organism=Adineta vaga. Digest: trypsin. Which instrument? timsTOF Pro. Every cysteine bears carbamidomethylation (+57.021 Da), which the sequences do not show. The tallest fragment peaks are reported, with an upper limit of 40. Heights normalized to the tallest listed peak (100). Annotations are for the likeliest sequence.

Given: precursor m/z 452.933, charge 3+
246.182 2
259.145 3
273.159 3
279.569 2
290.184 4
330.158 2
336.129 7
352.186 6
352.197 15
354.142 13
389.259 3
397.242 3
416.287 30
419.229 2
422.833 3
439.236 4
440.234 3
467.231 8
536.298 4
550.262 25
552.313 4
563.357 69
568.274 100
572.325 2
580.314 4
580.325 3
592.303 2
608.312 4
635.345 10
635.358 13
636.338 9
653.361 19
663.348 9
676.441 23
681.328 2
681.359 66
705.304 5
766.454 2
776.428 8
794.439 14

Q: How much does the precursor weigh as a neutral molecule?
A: It is 1355.777 Da, since (m/z − 1.00728) × 3 gives that value.

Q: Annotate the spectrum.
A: {"y2": 246.182, "y4": 416.287, "y5": 563.357, "y6": 676.441, "b3": 352.197, "b5": 568.274, "b6": 681.359, "b7": 794.439, "b5-18": 550.262, "b6-18": 663.348, "b7-18": 776.428, "a6": 653.361, "int HTD-18": 336.129, "int HTD": 354.142}

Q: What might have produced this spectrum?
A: TLHTDILFGLVK
Probability correct: 0.90
Alternative assignments: TLHTDLLFGIVK [0.10]
The sequence fits with Ile and with Leu.

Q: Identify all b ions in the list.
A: b3, b5, b6 and b7.

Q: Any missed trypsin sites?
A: No, none.

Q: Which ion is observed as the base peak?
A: The peak at m/z 568.274 is assigned to b5, which represents the first 5 residues (TLHTD), charge 1+.